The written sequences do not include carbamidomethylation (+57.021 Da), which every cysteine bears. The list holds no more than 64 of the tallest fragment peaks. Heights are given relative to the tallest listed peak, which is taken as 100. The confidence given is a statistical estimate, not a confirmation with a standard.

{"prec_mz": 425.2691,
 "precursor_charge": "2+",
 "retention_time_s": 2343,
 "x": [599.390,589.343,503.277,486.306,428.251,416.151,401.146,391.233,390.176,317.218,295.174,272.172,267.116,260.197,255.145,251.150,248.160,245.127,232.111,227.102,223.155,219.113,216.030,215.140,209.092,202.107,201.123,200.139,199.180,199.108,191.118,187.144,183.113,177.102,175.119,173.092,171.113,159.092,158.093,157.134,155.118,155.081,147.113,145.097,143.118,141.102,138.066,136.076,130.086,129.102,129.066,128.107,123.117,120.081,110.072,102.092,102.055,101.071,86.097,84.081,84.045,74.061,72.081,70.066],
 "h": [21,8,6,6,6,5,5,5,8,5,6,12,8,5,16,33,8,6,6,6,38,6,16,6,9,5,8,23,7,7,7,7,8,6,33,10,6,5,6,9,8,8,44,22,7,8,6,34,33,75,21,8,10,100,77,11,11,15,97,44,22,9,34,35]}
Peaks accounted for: 175.119 (y1); 272.172 (y2); 486.306 (y4); 599.390 (y5); 251.150 (b2); 158.093 (y1-NH3); 255.145 (y2-NH3); 223.155 (a2); 70.066 (imm P); 74.061 (imm T); 86.097 (imm L/I); 110.072 (imm H)
Match: HLLTLPR, 90%
Molecular formula: C39H68N12O9
Calculated monoisotopic mass: 848.5232 Da
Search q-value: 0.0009
From protein: N-acetyltransferase 8 (Nat8, Q9JIY7)
Organism: Mus musculus
Precursor neutral mass: 848.524 Da

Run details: Sample origin: Mus musculus. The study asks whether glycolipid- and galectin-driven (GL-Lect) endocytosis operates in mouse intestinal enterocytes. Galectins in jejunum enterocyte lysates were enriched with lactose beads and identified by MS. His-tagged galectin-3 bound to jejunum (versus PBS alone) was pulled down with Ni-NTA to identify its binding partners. The sample: strain: C57BL/6; material: jejunum enterocytes. The digest was prepared with trypsin. Fragmentation used: HCD.